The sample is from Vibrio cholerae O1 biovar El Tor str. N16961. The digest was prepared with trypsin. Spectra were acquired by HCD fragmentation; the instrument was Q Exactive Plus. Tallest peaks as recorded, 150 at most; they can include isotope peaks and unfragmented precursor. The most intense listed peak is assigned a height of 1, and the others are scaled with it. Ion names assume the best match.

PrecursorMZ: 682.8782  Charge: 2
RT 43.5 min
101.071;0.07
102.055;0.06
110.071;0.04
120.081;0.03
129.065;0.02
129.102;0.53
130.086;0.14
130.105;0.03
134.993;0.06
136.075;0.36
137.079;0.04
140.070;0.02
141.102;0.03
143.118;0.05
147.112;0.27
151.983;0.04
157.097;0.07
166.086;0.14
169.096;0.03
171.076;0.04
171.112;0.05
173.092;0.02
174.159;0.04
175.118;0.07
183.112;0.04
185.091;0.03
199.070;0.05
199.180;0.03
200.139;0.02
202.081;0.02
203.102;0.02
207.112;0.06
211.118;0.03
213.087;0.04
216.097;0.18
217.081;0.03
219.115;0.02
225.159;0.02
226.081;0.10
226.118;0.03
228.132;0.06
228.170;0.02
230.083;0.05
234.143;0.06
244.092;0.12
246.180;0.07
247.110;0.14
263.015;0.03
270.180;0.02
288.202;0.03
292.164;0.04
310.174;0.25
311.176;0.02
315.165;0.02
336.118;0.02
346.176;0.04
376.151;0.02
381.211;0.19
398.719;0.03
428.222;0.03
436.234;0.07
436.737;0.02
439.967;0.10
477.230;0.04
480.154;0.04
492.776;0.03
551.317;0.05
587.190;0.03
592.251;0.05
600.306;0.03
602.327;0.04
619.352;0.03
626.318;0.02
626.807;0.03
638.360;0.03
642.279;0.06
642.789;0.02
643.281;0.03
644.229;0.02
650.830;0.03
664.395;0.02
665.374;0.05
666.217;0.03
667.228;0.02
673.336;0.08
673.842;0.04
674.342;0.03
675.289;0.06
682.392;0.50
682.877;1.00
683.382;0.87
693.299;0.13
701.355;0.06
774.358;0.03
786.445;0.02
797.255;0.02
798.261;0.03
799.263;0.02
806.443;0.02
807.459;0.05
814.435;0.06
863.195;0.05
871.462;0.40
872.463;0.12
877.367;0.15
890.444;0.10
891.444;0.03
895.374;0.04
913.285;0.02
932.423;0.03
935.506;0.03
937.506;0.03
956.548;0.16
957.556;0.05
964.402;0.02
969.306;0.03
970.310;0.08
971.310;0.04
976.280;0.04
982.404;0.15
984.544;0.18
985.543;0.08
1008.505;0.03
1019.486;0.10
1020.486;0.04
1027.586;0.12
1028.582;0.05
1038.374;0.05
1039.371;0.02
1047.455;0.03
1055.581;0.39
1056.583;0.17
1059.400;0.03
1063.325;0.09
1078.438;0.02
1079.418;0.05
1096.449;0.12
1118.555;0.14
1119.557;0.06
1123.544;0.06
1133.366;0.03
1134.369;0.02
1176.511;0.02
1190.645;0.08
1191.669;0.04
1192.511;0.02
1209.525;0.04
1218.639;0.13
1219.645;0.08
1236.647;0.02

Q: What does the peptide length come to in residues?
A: It contains 13 residues.

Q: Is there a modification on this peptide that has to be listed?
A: The answer is no.

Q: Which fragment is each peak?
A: 682.877 precursor++, 683.382 precursor++ isotope, 129.102 y1-H2O, 871.462 b9, 1055.581 b11, 136.075 immonium Y, 147.112 y1, 310.174 y2, 381.211 y3, 984.544 b10, 1056.583 b11 isotope, 956.548 a10, 130.086 y1-NH3, 1218.639 b12, 872.463 b9 isotope, 1027.586 a11, 1190.645 a12, 1219.645 b12 isotope, 985.543 b10 isotope, 436.234 b9++, 102.055 immonium E, 701.355 b7, 814.435 b8, 957.556 a10 isotope, 551.317 y5, 1028.582 a11 isotope, 292.164 y2-H2O, 137.079 immonium Y isotope, 211.118 b2-NH3, 130.105 y1-H2O isotope, 600.306 b6, 428.222 b4, 398.719 b8-H2O++, 492.776 b10++, 638.360 y12-H2O++, 664.395 y6, 436.737 b9++ isotope, 311.176 y2 isotope, 786.445 a8

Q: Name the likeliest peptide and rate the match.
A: ARAETATLGIAYK [99%]

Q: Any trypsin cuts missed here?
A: n = 1; after R2.

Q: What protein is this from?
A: Outer membrane protein OmpA (VC_2213, H9L4R9), residues 156 to 168.